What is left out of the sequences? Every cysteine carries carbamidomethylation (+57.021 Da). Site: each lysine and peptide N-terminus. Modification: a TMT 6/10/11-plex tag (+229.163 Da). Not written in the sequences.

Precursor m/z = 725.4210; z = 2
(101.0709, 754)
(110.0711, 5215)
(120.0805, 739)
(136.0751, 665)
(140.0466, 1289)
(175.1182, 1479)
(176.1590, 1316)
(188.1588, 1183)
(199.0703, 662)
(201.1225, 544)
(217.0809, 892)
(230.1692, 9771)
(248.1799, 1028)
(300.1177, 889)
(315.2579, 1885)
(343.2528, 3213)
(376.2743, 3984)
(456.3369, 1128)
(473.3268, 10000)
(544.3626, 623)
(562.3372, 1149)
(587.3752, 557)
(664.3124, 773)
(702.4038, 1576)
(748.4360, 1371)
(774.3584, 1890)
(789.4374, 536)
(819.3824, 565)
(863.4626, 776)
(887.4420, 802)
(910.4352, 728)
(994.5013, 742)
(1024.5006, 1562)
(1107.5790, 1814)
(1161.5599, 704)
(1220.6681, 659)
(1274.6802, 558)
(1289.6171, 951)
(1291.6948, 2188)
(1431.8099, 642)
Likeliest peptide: ILMDSVGEK
Estimated confidence: high, 99%
Mods: only the fixed ones
Formula: C58[13C]8H114N12[15N]2O19S
Theoretical neutral mass: 1448.8314 Da
Precursor mass error: -2.8 ppm
Cleavages seen: 7 of 8
Explained peaks:
376.2743 → y1 +K
562.3372 → y3 +GE
748.4360 → y5 +SV
863.4626 → y6 +D
994.5013 → y7 +M
1107.5790 → y8 +L
343.2528 → b1 +I
456.3369 → b2 +L
587.3752 → b3 +M
702.4038 → b4 +D
789.4374 → b5 +S
315.2579 → a1
230.1692 → tag ion

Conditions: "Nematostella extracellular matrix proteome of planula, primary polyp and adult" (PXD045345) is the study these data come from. The sample was taken from Nematostella vectensis. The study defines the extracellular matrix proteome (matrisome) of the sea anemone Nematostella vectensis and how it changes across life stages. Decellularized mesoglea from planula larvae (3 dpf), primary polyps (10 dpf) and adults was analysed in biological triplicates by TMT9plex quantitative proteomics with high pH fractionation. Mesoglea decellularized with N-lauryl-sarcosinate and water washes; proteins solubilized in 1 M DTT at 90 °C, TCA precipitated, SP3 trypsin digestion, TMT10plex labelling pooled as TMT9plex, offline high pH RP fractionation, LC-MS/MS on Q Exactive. Recorded for this sample: material: decellularized mesoglea (extracellular matrix). Peptides were produced with trypsin as the protease. Instrument used: Q Exactive.